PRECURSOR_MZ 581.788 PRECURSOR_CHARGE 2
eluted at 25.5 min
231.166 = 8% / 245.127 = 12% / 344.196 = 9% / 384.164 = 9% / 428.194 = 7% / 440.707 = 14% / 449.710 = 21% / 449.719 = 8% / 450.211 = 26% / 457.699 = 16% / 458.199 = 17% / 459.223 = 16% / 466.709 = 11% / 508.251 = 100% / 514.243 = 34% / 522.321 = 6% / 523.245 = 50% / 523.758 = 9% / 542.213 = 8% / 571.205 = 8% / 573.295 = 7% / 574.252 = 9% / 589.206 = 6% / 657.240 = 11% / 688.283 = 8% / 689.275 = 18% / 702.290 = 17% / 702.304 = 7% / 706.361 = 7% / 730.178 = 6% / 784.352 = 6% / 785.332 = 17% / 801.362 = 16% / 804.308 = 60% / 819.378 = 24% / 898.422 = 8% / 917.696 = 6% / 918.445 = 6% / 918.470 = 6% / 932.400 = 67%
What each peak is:
231.166 → y2
245.127 → b2
344.196 → b3
457.699 → b8-18(2+)
458.199 → b8-17(2+)
459.223 → b4
466.709 → b8(2+)
508.251 → y9(2+)
514.243 → b9-18(2+)
523.245 → b9(2+)
542.213 → int PVDDD
574.252 → b5
657.240 → int PVDDDD
689.275 → b6
801.362 → y7-18
804.308 → b7
819.378 → y7
918.445 → y8
932.400 → b8
Match: FPVDDDDKIV
Confidence: very strong, 99%
PTMs: none
Molecular formula: C52H79N11O19
Theoretical neutral mass: 1161.5554 Da
Matched intensity: 70%
Bond coverage: 9 of 9
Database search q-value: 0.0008

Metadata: Source organism: Mus musculus. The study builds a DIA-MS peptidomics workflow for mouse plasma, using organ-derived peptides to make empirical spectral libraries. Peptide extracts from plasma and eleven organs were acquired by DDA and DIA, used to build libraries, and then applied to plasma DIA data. Recorded for this sample: material: pancreas; extract: endogenous peptide extract. There was no protease digestion in this experiment. Instrument = timsTOF HT.